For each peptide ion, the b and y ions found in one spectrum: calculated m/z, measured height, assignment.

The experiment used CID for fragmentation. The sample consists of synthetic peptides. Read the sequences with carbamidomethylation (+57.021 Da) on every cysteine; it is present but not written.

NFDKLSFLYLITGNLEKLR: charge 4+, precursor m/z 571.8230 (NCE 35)
'277.168': 3 (y7^3+)
'348.545': 2 (y9^3+)
'386.737': 5 (y6^2+)
'415.248': 40 (y7^2+)
'426.716': 1 (b7^2+)
'465.772': 44 (y8^2+)
'478.289': 3 (y12^3+)
'483.258': 14 (b8^2+)
'505.241': 2 (b4)
'522.314': 100 (y9^2+)
'527.312': 4 (y13^3+)
'545.341': 1 (y4)
'556.322': 3 (y14^3+)
'578.856': 48 (y10^2+)
'618.325': 3 (b5)
'621.332': 13 (b10^2+)
'660.388': 86 (y11^2+)
'675.058': 6 (y17^3+)
'677.874': 4 (b11^2+)
'705.357': 4 (b6)
'716.930': 6 (y12^2+)
'728.398': 8 (b12^2+)
'790.464': 2 (y13^2+)
'833.980': 3 (y14^2+)
'852.425': 7 (b7)
'930.537': 2 (y8)
'965.509': 7 (b8)
'1128.572': 3 (b9)

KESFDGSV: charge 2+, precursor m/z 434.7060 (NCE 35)
'205.118': 23 (y2)
'258.145': 5 (b2)
'262.140': 8 (y3)
'304.140': 4 (b5^2+)
'332.650': 8 (b6^2+)
'345.177': 7 (b3)
'376.167': 30 (b7^2+)
'377.167': 20 (y4)
'492.245': 12 (b4)
'524.235': 4 (y5)
'607.272': 16 (b5)
'611.267': 13 (y6)
'664.294': 37 (b6)
'740.310': 1 (y7)
'751.326': 100 (b7)

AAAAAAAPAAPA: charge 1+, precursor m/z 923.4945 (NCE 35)
'356.193': 2 (b5)
'427.230': 7 (b6)
'497.272': 28 (y6)
'498.267': 7 (b7)
'568.309': 6 (y7)
'595.320': 28 (b8)
'639.346': 1 (y8)
'666.357': 100 (b9)
'737.394': 6 (b10)
'781.420': 1 (y10)
'834.447': 10 (b11)

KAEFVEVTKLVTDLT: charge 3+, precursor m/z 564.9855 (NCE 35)
'233.150': 1 (y2)
'445.763': 7 (y8^2+)
'449.224': 8 (y4)
'452.742': 3 (b8^2+)
'495.298': 2 (y9^2+)
'516.790': 5 (b9^2+)
'548.293': 13 (y5)
'573.332': 1 (b10^2+)
'575.319': 1 (b5)
'622.866': 32 (b11^2+)
'673.390': 10 (b12^2+)
'704.361': 4 (b6)
'730.903': 35 (b13^2+)
'747.409': 1 (y13^2+)
'787.445': 100 (b14^2+)
'803.430': 2 (b7)
'904.477': 2 (b8)

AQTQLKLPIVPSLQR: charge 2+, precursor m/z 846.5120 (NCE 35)
'429.209': 2 (b4)
'542.293': 2 (b5)
'600.346': 34 (y5)
'670.388': 8 (b6)
'699.415': 8 (y6)
'746.964': 2 (y13^2+)
'783.472': 40 (b7)
'812.499': 2 (y7)
'909.552': 100 (y8)
'993.609': 4 (b9)
'1022.636': 24 (y9)
'1092.678': 16 (b10)
'1263.815': 4 (y11)

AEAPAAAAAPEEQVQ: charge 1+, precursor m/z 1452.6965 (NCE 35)
'511.251': 1 (b6)
'582.288': 2 (b7)
'653.325': 7 (b8)
'724.362': 21 (b9)
'729.341': 100 (y6)
'800.378': 33 (y7)
'871.416': 13 (y8)
'942.453': 9 (y9)
'950.458': 5 (b11)
'1013.490': 9 (y10)
'1079.500': 13 (b12)
'1181.580': 53 (y12)
'1207.559': 27 (b13)
'1252.617': 29 (y13)
'1306.627': 89 (b14)

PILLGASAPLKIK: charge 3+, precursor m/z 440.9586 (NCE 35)
'147.113': 2 (y1)
'211.144': 17 (b2)
'260.197': 2 (y2)
'299.718': 70 (y5^2+)
'324.228': 9 (b3)
'335.237': 11 (y6^2+)
'378.753': 10 (y7^2+)
'388.292': 3 (y3)
'414.271': 3 (y8^2+)
'494.334': 6 (b5)
'499.324': 14 (y10^2+)
'501.376': 6 (y4)
'555.866': 83 (y11^2+)
'565.371': 11 (b6)
'587.882': 4 (b12^2+)
'598.429': 100 (y5)
'612.408': 24 (y12^2+)
'652.403': 19 (b7)
'669.466': 7 (y6)
'723.440': 6 (b8)
'756.498': 6 (y7)
'884.556': 4 (y9)

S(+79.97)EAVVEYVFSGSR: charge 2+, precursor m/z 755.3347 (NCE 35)
'262.151': 2 (y2)
'297.048': 5 (b2)
'319.172': 17 (y3)
'368.085': 43 (b3)
'406.204': 25 (y4)
'467.154': 35 (b4)
'472.727': 2 (y8^2+)
'522.261': 1 (y9^2+)
'553.273': 59 (y5)
'566.222': 15 (b5)
'571.796': 4 (y10^2+)
'607.314': 4 (y11^2+)
'652.341': 33 (y6)
'671.836': 2 (y12^2+)
'695.265': 4 (b6)
'815.405': 36 (y7)
'858.328': 4 (b7)
'944.447': 62 (y8)
'957.396': 5 (b8)
'1043.516': 100 (y9)
'1104.465': 3 (b9)
'1142.584': 24 (y10)
'1191.497': 4 (b10)
'1213.621': 5 (y11)
'1248.518': 2 (b11)
'1335.550': 4 (b12)